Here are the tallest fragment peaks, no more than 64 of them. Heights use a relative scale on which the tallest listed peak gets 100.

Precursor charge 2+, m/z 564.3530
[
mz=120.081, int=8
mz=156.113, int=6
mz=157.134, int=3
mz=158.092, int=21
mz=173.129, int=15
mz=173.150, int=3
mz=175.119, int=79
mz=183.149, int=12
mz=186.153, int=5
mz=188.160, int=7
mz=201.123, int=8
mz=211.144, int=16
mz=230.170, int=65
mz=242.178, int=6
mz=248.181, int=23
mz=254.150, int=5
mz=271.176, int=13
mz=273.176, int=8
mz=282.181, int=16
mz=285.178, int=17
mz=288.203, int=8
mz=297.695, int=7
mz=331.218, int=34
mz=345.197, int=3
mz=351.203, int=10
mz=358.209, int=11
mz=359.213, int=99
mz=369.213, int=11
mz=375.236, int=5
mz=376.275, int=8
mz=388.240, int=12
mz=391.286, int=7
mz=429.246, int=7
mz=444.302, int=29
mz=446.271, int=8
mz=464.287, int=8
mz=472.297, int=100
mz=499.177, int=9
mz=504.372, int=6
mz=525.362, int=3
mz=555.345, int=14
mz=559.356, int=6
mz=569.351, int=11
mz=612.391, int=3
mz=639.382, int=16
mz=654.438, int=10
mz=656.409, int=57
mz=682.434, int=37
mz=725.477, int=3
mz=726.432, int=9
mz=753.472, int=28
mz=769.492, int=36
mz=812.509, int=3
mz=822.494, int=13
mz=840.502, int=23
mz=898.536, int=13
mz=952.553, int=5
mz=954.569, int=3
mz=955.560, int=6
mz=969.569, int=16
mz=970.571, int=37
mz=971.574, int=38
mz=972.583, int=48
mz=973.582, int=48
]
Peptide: [TMT6plex]-EIPLASLR
P(correct): 0.99
Modified residues: a TMT 6/10/11-plex tag on the N-terminus; Precursor mass error: +0.1 ppm; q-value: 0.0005; Source protein: Collagen alpha-1(VIII) chain (COL8A1, P27658); Protein positions: 110-117; Protein's organism: Homo sapiens; Measured neutral mass: 1126.691 Da; Order not shown by the fragments: none
Assigned peaks:
158.09 → y1-NH3
173.13 → internal-SL-CO
175.12 → y1
183.15 → internal-IP-CO
201.12 → internal-SL
211.14 → internal-IP
230.17 → whole tag
271.18 → y2-NH3
282.18 → internal-PLA
288.20 → y2
331.22 → a1
358.21 → y3-NH3
359.21 → b1
369.21 → internal-PLAS
375.24 → y3
429.25 → y4-NH3
444.30 → a2
446.27 → y4
472.30 → b2
555.35 → p-H2O++
559.36 → y5
569.35 → b3
639.38 → y6-NH3
654.44 → a4
656.41 → y6
682.43 → b4
725.48 → a5
753.47 → b5
769.49 → y7
812.51 → a6
822.49 → b6-H2O
840.50 → b6

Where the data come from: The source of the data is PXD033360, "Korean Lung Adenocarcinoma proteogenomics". This sample is of Homo sapiens origin. Conditions of this sample: material: lung tissue; clinical group: never-smoker lung adenocarcinoma without EGFR or ALK alteration; extract: tryptic peptides, high-pH reversed-phase fraction, global proteome; fraction: 2. Cleaved with trypsin. Setup: Q Exactive, HCD.